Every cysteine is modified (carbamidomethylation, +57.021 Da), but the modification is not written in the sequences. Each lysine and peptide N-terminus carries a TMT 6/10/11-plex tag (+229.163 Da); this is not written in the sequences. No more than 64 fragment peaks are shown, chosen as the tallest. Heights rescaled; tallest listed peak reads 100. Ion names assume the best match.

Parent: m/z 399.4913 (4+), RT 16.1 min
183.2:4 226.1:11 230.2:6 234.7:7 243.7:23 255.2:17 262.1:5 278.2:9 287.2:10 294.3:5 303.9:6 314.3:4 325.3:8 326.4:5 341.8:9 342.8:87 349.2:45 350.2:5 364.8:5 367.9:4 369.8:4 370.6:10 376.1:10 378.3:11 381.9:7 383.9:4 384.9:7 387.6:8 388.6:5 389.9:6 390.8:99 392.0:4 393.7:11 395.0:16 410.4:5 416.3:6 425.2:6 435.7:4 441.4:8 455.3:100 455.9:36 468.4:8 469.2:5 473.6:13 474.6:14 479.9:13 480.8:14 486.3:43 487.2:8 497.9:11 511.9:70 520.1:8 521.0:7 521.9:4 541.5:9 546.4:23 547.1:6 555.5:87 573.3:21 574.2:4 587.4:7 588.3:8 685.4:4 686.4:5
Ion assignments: y2+ (262.1) | y3+ (349.2) | y4+ (486.3) | y4++ (243.7) | y5+ (573.3) | y5++ (287.2) | y6+ (686.4) | b2++ (342.8) | b4++ (455.3) | b5++ (511.9) | b6++ (555.5) | b9+++ (474.6) | b6-H2O++ (546.4) | y3+ iso1 (350.2) | y4+ iso1 (487.2) | y5+ iso1 (574.2)
Possible identities:
1. PKPQLSHSSR: very strong
Formula: C64[13C]8H121N19[15N]2O19
Calculated monoisotopic mass: 1593.9357 Da
Mass error: +0.3 ppm
Share of listed intensity explained: 53%
Bonds covered: 7 of 9
Neutral mass: 1593.936 Da
Residues the ladder does not order: P1-K2, P3-Q4

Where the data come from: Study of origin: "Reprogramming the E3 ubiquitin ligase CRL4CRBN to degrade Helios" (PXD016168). In terms of species, the sample is from Homo sapiens. Conditions of this sample: run type: fraction series; strain: Jurkat; material: cells; health: T-cell acute lymphoblastic leukemia cell line; time: 4 hours; tmt channels: vehicle (DMSO) x3, ALV1 1 µM, ALV2 1 µM; fraction: 23. The protein sample was treated with trypsin for digestion. Instrument: Orbitrap Fusion Lumos; fragmentation: CID. Fragment tolerance: 0.5 m/z.